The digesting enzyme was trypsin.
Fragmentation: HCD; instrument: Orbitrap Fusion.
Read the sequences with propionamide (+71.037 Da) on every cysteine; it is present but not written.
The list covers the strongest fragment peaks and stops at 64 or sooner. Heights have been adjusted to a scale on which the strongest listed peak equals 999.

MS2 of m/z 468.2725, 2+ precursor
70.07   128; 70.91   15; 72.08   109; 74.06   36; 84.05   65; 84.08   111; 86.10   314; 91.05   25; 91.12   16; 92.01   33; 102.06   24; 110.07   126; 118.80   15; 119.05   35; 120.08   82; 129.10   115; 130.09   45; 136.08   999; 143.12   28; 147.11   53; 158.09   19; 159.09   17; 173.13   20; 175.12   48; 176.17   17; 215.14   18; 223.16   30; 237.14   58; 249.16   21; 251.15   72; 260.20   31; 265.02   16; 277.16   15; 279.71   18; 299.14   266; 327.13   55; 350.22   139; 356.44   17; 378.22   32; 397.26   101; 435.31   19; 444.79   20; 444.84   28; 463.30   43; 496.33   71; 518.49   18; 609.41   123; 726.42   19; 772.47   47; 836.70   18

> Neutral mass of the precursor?
934.530 Da, where the mass equals 2 times (m/z − 1.00728).

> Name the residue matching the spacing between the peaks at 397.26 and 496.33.
A residue mass of 99.07, that of valine (V), matches the observed gap of 99.07.

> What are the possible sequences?
YYIVHLK - 99%

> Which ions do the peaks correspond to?
ion	m/z
y1 +K	147.11
y2 +L	260.20
y3 +H	397.26
y4 +V	496.33
y5 +I	609.41
y6 +Y	772.47
b2 +YY	327.13
y1-H2O	129.10
y1-NH3	130.09
a2	299.14
internal HL-CO	223.16
internal VH	237.14
internal HL	251.15
internal IVH	350.22
internal IVHL	463.30
Imm-V	72.08
Imm-K-NH3	84.08
Imm-L/I	86.10
Imm-H	110.07
Imm-Y	136.08

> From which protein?
Dual specificity tyrosine-phosphorylation-regulated kinase 1A (DYRK1A, Q13627), residues 219 to 225 (shared; other genes: 1).